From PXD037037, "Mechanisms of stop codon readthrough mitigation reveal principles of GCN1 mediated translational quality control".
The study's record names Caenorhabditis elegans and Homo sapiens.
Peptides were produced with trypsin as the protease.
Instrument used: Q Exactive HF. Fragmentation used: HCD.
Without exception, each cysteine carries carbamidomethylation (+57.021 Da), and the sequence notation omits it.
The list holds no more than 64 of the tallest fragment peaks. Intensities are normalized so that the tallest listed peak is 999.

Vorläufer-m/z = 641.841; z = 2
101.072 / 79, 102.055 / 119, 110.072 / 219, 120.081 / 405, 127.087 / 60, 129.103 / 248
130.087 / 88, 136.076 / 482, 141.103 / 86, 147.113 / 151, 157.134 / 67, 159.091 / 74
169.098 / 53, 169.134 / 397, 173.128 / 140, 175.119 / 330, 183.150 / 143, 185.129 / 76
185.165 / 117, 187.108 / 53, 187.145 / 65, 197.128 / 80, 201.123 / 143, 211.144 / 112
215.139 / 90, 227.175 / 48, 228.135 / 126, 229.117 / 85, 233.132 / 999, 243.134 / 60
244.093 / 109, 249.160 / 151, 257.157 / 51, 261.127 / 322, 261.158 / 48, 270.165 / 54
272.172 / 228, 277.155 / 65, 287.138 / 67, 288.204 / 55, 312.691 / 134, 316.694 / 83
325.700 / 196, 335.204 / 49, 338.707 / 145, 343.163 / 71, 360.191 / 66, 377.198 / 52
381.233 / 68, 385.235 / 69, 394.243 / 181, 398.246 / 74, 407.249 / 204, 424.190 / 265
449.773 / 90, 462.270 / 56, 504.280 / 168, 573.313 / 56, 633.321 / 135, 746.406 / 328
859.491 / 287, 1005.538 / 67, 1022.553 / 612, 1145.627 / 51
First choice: M(+15.99)IYILESLER
Match probability: 99%
Modified residues: oxidation on M1
Elemental formula: C57H95N13O18S
Monoisotopic mass: 1281.6639 Da
Bonds covered: 6 of 9
Protein: RING-type domain-containing protein (C38D9.2, Q9XVC4)
Peaks accounted for: 233.132 (a2+), 1022.553 (y8+), 136.076 (Imm-Y), 175.119 (y1+), 746.406 (y6+), 261.127 (b2+), 859.491 (y7+), 424.190 (b3+), 504.280 (y4+), 249.160 (int. IY-CO), 201.123 (int. SL), 173.128 (int. SL-CO), 633.321 (y5+), 102.055 (Imm-E), 215.139 (int. LE-CO), 197.128 (b2-CH4SO+), 287.138 (y2-NH3+), 360.191 (b3-CH4SO+), 277.155 (int. IY), 243.134 (int. LE), 227.175 (int. IL)